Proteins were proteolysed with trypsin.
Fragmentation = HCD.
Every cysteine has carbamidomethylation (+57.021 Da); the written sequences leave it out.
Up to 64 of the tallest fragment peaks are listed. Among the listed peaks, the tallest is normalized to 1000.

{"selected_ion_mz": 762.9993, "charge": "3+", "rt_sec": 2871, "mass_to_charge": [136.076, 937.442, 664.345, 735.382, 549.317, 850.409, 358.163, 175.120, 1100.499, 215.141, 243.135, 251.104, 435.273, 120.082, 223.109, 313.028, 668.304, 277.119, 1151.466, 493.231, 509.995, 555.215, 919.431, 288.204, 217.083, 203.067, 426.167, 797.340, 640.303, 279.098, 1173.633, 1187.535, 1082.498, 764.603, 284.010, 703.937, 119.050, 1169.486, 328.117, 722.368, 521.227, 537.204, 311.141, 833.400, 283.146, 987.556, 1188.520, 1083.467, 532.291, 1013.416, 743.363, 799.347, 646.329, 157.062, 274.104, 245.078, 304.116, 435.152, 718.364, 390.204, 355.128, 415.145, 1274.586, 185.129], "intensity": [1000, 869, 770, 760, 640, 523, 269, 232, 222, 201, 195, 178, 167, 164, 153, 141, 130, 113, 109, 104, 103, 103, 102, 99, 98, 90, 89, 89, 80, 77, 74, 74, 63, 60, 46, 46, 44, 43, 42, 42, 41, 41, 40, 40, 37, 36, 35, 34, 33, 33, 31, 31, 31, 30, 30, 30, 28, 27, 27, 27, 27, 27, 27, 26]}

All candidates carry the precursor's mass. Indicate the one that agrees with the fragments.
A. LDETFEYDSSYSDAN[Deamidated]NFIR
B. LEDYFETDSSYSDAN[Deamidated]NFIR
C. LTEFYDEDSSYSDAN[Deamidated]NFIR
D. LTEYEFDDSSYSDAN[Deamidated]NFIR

B; LEDYFETDSSYSDAN[Deamidated]NFIR. b and y ions matched to peaks: 13 for A, 15 for B, 13 for C and 13 for D.

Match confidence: very high
Peak labels: 136.076 Imm-Y; 937.442 y(8); 664.345 y(5); 735.382 y(6); 549.317 y(4); 850.409 y(7); 358.163 b(3); 175.120 y(1); 1100.499 y(9); 215.141 a(2); 243.135 b(2); 251.104 int SY; 435.273 y(3); 120.082 Imm-F; 223.109 int SY-CO; 277.119 int FE; 493.231 a(4); 555.215 int EDYF; 919.431 y(8)-H2O; 288.204 y(2); 217.083 int TD; 203.067 int DS; 426.167 int DYF; 797.340 b(6); 279.098 int DY; 1187.535 y(10); 1082.498 y(9)-H2O; 521.227 b(4); 311.141 int YF; 283.146 int YF-CO; 532.291 y(4)-NH3; 1013.416 b(8); 274.104 int SDA; 245.078 int ED; 304.116 int TDS